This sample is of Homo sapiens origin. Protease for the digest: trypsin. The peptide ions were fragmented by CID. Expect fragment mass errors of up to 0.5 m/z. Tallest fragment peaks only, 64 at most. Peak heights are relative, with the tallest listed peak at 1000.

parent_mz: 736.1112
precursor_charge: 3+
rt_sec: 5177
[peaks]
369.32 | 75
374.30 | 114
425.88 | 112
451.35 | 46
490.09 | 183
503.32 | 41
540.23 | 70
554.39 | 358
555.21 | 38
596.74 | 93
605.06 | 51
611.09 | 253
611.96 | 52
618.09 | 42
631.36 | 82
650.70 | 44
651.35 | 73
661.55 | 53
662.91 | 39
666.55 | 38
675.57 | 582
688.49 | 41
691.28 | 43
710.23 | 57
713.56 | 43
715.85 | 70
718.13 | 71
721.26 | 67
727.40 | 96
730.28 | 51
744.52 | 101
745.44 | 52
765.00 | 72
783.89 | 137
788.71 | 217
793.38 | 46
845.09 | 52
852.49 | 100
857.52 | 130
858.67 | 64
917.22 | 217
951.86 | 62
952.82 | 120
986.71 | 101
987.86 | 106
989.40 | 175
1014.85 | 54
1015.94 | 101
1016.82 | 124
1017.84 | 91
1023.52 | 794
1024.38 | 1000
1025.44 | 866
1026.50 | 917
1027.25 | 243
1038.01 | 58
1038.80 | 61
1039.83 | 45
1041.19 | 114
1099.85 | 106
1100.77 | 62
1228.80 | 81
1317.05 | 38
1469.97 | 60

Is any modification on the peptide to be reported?
Yes. Modification(s): a TMTpro tag on the N-terminus and a TMTpro tag on K1.

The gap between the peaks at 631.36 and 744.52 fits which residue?
It works out to 113.16, which fits leucine or isoleucine (L/I) (residue mass 113.08).

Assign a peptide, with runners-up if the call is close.
[TMTpro]-K[TMTpro]LQELELLQEAQR
Confidence: 0.99

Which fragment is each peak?
374.30 is y3 | 503.32 is y4 | 631.36 is y5 | 744.52 is y6 | 857.52 is y7 | 986.71 is y8 | 1099.85 is y9 | 1228.80 is y10 | 1469.97 is y12 | 369.32 is b1++ | 425.88 is b2++ | 490.09 is b3++ | 554.39 is b4++ | 611.09 is b5++ | 675.57 is b6++ | 788.71 is b8++ | 852.49 is b9++ | 917.22 is b10++ | 952.82 is b11++ | 1016.82 is b12++ | 666.55 is b6-H2O++ | 730.28 is p-H2O+++ | 745.44 is y6 13C | 858.67 is y7 13C | 1100.77 is y9 13C

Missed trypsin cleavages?
1 altogether: after K1.

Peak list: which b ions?
b1, b2, b3, b4, b5, b6, b8, b9, b10, b11 and b12.

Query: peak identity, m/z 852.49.
m/z 852.49 is labelled b9++, which refers to the first 9 residues (KLQELELLQ), charge 2+.

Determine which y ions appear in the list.
y3, y4, y5, y6, y7, y8, y9, y10 and y12.